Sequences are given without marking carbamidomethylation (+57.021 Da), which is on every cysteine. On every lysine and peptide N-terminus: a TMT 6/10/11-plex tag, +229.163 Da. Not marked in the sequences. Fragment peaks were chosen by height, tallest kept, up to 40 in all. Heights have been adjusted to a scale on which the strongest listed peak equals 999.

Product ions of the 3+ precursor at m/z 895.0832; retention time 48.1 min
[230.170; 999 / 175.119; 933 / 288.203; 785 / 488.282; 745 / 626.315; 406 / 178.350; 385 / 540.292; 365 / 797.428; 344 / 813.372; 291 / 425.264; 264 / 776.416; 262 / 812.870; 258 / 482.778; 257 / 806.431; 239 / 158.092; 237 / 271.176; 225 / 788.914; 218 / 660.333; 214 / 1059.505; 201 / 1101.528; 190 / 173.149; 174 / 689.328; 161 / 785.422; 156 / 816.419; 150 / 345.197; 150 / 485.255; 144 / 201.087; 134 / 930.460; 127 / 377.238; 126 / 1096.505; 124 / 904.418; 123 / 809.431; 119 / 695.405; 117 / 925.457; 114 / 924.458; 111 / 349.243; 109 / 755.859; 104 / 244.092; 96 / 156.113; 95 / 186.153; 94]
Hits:
#1 FKDDDGDEEDENGVGDAELR, 0.99
PTMs: only the fixed ones
Elemental formula: C105[13C]8H173N27[15N]2O46
Calculated monoisotopic mass: 2682.2299 Da
Share of listed intensity explained: 67%
Bonds covered: 12 of 19
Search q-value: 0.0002
From protein: Zinc finger CCHC domain-containing protein 8 (ZCCHC8, Q6NZY4)
Position in protein: 31-50
Peak identities:
mz,ion
158.09,y1-NH3
175.12,y1
201.09,int AE
230.17,tag ion
244.09,int EN
271.18,y2-NH3
288.20,y2
349.24,a1
377.24,b1
425.26,b3++
482.78,b4++
488.28,y4
540.29,b5++
626.32,b7++
660.33,y6
812.87,b10++
813.37,b10++ isotope
816.42,y8
930.46,y9
1059.51,y10

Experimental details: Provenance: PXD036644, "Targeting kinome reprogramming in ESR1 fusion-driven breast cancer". Species in the dataset: Homo sapiens and Mus musculus. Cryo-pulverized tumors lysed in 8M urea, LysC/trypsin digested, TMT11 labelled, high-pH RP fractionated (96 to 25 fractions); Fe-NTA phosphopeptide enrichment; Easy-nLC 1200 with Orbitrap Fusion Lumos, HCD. Experimental condition: material: patient-derived xenograft tumor; clinical group: ER-positive breast cancer; fraction: 05. For digestion, trypsin was used. Fragmented by HCD.